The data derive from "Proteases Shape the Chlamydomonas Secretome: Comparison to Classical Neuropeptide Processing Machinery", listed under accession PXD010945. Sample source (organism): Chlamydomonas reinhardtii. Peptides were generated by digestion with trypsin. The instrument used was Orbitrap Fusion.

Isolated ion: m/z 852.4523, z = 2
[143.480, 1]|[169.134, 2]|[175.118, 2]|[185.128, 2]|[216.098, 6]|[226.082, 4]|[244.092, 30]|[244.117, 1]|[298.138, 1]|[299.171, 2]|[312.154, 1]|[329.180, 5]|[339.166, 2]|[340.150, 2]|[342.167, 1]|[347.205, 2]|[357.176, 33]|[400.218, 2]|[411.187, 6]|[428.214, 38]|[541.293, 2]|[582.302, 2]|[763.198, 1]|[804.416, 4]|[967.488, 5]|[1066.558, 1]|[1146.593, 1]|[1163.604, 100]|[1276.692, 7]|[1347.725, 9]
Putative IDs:
1. NEIAIPVYGSIAEATR (99%)
PTMs: none
Monoisotopic mass: 1702.8890 Da
Error: +0.6 ppm
Matched intensity: 96%
Cleavages seen: 9 of 15
Protein: ATP citrate synthase (CHLRE_02g088600v5, A0A2K3E135)
Organism: Chlamydomonas reinhardtii
Peak identities:
175.12	y1
185.13	int(IA)
216.10	a2
226.08	b2-H2O
244.09	b2
329.18	a3
339.17	b3-H2O
340.15	b3-NH3
347.21	y3
357.18	b3
400.22	a4
411.19	b4-NH3
428.21	b4
541.29	b5
582.30	y11++
804.42	y8
967.49	y9
1066.56	y10
1146.59	y11-NH3
1163.60	y11
1276.69	y12
1347.73	y13